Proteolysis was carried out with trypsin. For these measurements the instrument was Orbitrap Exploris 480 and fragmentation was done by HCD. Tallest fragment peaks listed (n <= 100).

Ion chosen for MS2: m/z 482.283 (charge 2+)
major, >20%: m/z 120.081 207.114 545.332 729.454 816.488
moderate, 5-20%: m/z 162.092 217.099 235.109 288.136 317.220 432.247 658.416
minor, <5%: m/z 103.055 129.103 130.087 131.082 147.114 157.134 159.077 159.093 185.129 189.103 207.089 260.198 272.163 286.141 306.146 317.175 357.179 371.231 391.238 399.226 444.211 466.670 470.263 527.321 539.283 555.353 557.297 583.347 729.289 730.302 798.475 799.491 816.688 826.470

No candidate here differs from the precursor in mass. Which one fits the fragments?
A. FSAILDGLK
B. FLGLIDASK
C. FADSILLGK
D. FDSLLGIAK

A
Matched fragment ions of the b and y series: 10 for A, 2 for B, 3 for C and 2 for D.

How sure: very high
Fragment assignments: 120.081 F immonium; 129.103 y1-H2O; 130.087 y1-NH3; 131.082 SA-CO internal; 147.114 y1; 157.134 AI-CO internal; 159.077 SA internal; 185.129 AI internal; 207.114 a2; 217.099 b2-H2O; 235.109 b2; 260.198 y2; 272.163 SAI internal; 286.141 LDG internal; 288.136 b3-H2O; 306.146 b3; 317.220 y3; 399.226 ILDG internal; 432.247 y4; 527.321 y5-H2O; 545.332 y5; 658.416 y6; 729.454 y7; 798.475 y8-H2O; 816.488 y8